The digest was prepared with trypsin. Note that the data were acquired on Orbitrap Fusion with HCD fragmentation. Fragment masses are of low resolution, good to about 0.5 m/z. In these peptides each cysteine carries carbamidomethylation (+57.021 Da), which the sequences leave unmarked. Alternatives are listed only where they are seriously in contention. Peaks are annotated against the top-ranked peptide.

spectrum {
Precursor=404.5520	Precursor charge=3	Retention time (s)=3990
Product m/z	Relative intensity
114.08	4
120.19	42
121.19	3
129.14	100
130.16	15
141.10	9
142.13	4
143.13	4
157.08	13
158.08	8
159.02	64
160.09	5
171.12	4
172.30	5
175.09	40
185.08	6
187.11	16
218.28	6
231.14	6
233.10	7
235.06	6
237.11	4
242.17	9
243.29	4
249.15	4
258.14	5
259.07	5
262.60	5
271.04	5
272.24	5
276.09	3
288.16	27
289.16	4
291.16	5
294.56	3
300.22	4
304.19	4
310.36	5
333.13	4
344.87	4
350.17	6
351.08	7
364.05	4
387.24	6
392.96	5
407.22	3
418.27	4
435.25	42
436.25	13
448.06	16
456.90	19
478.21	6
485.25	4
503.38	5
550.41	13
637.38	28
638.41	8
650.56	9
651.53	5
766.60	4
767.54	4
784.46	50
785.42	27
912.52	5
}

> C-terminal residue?
That is arginine (R).

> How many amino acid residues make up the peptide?
10 amino acid residues.

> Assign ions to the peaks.
120.19 is immonium F, 157.08 is y1-H2O, 159.02 is a2, 175.09 is y1, 187.11 is b2, 288.16 is y2 or b5²⁺, 300.22 is b3, 392.96 is y6²⁺, 435.25 is y3, 436.25 is y3 isotope, 448.06 is y7-H2O²⁺, 456.90 is y7²⁺, 550.41 is y4, 637.38 is y5, 638.41 is y5 isotope, 784.46 is y6, 785.42 is y6 isotope, 912.52 is y7

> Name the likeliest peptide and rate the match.
DAIKFSDFIR
Confidence in the match: 0.99

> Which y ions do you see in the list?
y1, y3, y4, y5, y6 and y7.

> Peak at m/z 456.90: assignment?
The peak at m/z 456.90 is assigned to y7²⁺, which represents the last 7 residues (KFSDFIR), charge 2+.